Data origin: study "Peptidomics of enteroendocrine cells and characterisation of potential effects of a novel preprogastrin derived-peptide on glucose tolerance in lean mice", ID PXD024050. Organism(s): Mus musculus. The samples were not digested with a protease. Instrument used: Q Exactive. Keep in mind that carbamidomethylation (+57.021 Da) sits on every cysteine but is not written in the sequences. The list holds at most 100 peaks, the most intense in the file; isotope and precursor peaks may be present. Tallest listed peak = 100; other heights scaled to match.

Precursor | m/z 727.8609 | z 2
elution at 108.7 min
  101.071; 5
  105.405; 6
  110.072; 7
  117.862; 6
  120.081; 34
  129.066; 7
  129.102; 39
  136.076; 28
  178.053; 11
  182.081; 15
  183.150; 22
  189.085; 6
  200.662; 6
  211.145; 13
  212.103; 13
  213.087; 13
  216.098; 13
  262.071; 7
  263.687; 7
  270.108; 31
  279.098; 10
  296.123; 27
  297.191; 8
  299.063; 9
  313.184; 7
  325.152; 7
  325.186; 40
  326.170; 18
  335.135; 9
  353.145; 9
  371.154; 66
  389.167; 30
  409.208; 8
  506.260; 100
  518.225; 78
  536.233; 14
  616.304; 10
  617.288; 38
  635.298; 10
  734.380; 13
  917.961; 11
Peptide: [+42.0106]-STGTFVVSQPLNY
Probability: 0.99
Close rivals: nothing close
Mods: acetylation on the N-terminus
Molecular formula: C66H99N15O22
Calculated monoisotopic mass: 1453.7089 Da
Precursor error: -1.1 ppm
Cleavages seen: 8 of 12
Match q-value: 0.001
Organism: Mus musculus
Neutral mass: 1453.707 Da
What each peak is:
- y4, 506.260
- b5-H2O, 518.225
- b4-H2O, 371.154
- int(PLN), 325.186
- b6-H2O, 617.288
- immonium F, 120.081
- b3-H2O, 270.108
- b4, 389.167
- immonium Y, 136.076
- y2, 296.123
- int(PL-CO), 183.150
- y1, 182.081
- b5, 536.233
- int(SQ), 216.098
- b7, 734.380
- b2-H2O, 213.087
- int(PL), 211.145
- y2-NH3, 279.098
- b6, 635.298
- y3, 409.208
- immonium Q, 101.071